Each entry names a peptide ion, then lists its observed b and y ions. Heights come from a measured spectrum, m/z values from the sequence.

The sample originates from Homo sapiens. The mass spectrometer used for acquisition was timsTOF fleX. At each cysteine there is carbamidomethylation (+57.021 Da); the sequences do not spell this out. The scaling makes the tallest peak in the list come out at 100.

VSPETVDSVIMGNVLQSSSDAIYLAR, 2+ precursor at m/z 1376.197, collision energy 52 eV
728.346(24) b7 / 908.484(38) y8 / 914.447(9) b9 / 995.516(36) y9 / 1027.531(100) b10 /
1082.548(23) y10 / 1158.571(21) b11 / 1215.593(34) b12 / 1323.690(11) y12

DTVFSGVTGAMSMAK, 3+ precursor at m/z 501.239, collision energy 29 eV
706.341(15) b7 / 796.369(32) y8 / 895.438(38) y9 / 935.447(30) b10 / 952.459(13) y10 /
1039.491(100) y11

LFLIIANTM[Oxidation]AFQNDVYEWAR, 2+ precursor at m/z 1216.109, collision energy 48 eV
785.492(39) b7 / 886.540(71) b8 / 938.437(34) y7 / 1033.575(49) b9 / 1052.480(100) y8 /
1104.612(69) b10 / 1251.681(48) b11

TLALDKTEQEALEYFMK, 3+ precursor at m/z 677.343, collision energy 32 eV
872.927(93) y14++ / 901.449(39) y7 / 908.445(85) y15++ / 964.987(100) y16++ / 1000.531(36) b9 /
1030.491(46) y8

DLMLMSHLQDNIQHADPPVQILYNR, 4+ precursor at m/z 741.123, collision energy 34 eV
889.471(35) y15++ / 931.930(100) b16++ / 980.456(61) b17++ / 1028.983(30) b18++ / 1067.556(48) y18++ /
1078.517(50) b19++ / 1099.626(12) y9 / 1142.546(46) b20++